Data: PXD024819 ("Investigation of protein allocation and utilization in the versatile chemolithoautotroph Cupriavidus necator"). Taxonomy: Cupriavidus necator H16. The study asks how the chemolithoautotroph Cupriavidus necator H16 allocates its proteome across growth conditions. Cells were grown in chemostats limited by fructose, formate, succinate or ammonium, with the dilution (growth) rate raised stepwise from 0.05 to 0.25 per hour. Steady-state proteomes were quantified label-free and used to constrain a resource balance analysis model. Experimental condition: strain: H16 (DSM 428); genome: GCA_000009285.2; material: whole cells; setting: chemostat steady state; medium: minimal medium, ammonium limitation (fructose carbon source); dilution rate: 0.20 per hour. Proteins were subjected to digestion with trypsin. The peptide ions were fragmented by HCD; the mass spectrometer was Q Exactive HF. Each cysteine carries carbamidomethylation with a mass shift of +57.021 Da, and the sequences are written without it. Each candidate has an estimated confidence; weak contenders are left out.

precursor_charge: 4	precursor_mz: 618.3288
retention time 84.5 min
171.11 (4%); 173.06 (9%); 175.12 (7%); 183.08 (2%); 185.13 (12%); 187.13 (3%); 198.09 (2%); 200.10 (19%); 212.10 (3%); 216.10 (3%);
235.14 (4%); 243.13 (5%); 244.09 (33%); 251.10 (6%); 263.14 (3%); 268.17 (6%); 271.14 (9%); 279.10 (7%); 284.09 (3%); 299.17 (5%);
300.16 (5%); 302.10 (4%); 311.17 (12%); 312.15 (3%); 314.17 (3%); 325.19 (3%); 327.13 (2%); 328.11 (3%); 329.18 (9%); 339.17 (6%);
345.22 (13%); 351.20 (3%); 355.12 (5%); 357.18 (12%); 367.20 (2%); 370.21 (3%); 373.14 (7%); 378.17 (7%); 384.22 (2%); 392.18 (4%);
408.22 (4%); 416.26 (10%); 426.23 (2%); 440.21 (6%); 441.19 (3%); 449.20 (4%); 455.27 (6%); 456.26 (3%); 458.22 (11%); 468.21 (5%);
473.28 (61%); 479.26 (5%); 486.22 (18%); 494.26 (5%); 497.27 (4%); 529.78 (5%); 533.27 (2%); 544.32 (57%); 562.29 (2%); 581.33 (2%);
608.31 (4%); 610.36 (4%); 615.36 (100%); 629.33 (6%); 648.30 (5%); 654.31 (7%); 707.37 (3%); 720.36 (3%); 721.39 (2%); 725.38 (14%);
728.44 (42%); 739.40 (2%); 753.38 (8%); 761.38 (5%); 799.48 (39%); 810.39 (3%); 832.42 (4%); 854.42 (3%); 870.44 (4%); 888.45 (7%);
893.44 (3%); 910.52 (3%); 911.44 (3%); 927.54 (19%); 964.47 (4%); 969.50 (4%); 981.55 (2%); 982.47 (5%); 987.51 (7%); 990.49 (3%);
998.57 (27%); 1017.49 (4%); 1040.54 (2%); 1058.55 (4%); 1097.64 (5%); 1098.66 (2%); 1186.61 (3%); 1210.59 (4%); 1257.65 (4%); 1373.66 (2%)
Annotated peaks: 175.12 y(1) +R; 345.22 y(3) +GL; 416.26 y(4) +A; 473.28 y(5) +G; 544.32 y(6) +A; 615.36 y(7) +A; 728.44 y(8) +I; 799.48 y(9) +A; 927.54 y(10) +Q; 998.57 y(11) +A; 1097.64 y(12) +V; 173.06 b(2) +GD; 244.09 b(3) +A; 357.18 b(4) +L; 486.22 b(5) +E; 654.31 b(7) +PA; 753.38 b(8) +V; 810.39 b(9) +G; 1210.59 b(13); 1373.66 b(14) +Y; 456.26 y(5)-NH3; 910.52 y(10)-NH3; 981.55 y(11)-NH3; 339.17 b(4)-H2O; 468.21 b(5)-H2O; 893.44 b(10)-H2O; 964.47 b(11)-H2O; 216.10 a(3); 329.18 a(4); 458.22 a(5); 725.38 a(8); 171.11 int AV; 185.13 int AL; 200.10 int AQ; 235.14 int YV-CO; 243.13 int LE; 251.10 int DY-CO; 263.14 int YV; 268.17 int PAV; 271.14 int AQA; 279.10 int DY; 299.17 int VAQ; 300.16 int DAL; 314.17 int ALE; 325.19 int PAVG; 370.21 int VAQA; 378.17 int DYV; 384.22 int AQAI; 392.18 int LDY; 426.23 int PAVGT; 449.20 int DYVA; 497.27 int PAVGTA
Candidates:
#1 GDALEPAVGTALDYVAQAIAAGAGLR - near certain
Molecular formula: C108H176N30O36 | Precursor mass error: -0.1 ppm | Matched intensity: 78% | Neutral mass: 2469.286 Da